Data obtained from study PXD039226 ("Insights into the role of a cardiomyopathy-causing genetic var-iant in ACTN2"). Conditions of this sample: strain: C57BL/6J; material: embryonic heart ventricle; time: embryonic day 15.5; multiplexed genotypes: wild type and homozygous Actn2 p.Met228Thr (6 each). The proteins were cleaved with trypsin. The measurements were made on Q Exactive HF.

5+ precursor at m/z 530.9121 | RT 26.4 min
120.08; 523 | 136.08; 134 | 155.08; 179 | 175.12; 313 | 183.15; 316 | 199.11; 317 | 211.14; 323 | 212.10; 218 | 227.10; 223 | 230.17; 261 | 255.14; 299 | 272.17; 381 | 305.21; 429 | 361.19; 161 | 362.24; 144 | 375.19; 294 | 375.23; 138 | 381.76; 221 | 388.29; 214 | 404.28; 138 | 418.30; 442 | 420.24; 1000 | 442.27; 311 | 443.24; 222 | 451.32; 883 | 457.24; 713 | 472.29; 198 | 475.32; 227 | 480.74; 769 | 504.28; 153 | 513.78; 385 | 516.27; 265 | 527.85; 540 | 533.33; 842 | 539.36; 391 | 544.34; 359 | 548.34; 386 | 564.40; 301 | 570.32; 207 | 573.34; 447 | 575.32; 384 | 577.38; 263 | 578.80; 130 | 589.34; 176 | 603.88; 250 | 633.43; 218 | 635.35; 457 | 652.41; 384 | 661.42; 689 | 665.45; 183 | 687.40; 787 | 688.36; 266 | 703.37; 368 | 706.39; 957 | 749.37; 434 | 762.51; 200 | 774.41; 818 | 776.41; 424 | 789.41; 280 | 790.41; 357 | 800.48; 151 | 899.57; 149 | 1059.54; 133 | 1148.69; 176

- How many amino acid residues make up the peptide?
  Number of residues: 17.

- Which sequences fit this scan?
  * [TMTpro]-LNEDHLLHAPEFIIK[TMTpro]PR	99%

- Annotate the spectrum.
  120.08 = immonium F, 175.12 = y1+, 255.14 = y2-NH3+, 272.17 = y2+, 305.21 = tag ion, 418.30 = b1+, 457.24 = b5++, 513.78 = b6++, 539.36 = y6++, 570.32 = b7++, 603.88 = y7++, 652.41 = y8++, 776.41 = b4+

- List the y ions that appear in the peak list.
  y1, y2, y6, y7 and y8.

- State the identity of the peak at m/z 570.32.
  m/z 570.32 represents b7++, namely the first 7 residues (LNEDHLL), charge 2+.